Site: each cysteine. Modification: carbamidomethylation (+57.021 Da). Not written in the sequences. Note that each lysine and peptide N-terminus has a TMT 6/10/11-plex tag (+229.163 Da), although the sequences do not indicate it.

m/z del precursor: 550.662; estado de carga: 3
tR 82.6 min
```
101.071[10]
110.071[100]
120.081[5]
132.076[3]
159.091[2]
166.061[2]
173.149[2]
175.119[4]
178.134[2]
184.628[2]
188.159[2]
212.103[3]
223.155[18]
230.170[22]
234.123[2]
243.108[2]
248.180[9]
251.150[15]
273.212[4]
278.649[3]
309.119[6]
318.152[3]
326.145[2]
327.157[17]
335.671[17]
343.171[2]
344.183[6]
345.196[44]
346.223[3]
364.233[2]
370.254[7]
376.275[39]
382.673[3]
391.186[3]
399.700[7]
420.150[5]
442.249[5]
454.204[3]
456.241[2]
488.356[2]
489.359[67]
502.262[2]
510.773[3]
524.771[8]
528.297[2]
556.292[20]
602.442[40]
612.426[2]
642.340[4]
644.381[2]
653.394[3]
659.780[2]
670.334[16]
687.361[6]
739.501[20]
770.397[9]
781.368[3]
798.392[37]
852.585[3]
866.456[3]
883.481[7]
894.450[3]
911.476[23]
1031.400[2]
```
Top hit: DPNNQLHIIK (confidence 99%)
PTMs: only the fixed ones | Molecular formula: C68[13C]8H126N18[15N]2O20 | Share of listed intensity explained: 79% | Cleavages seen: 9 of 9 | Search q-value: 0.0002 | Protein: Trafficking protein particle complex 8 (Trappc8, A0A286YCX6) | Protein positions: 57-66 | Precursor neutral mass: 1648.964 Da | Residues the ladder does not order: none
Peak identities:
| m/z | ion |
|---|---|
| 376.275 | y(1)+ |
| 489.359 | y(2)+ |
| 602.442 | y(3)+ |
| 739.501 | y(4)+ |
| 370.254 | y(4)++ |
| 852.585 | y(5)+ |
| 653.394 | y(9)++ |
| 345.196 | b(1)+ |
| 442.249 | b(2)+ |
| 556.292 | b(3)+ |
| 670.334 | b(4)+ |
| 798.392 | b(5)+ |
| 911.476 | b(6)+ |
| 524.771 | b(7)++ |
| 781.368 | b(5)-NH3+ |
| 894.450 | b(6)-NH3+ |
| 528.297 | a(3)+ |
| 642.340 | a(4)+ |
| 770.397 | a(5)+ |
| 883.481 | a(6)+ |
| 212.103 | internal PN |
| 223.155 | internal LH-CO |
| 243.108 | internal NQ |
| 251.150 | internal LH |
| 326.145 | internal PNN |
| 364.233 | internal LHI |
| 454.204 | internal PNNQ |
| 101.071 | Imm-Q |
| 110.071 | Imm-H |
| 230.170 | tag ion |

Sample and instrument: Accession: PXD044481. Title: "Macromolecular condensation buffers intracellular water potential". Source organism: Mus musculus. Protease: trypsin. The instrument was Q Exactive, and the fragmentation method was HCD.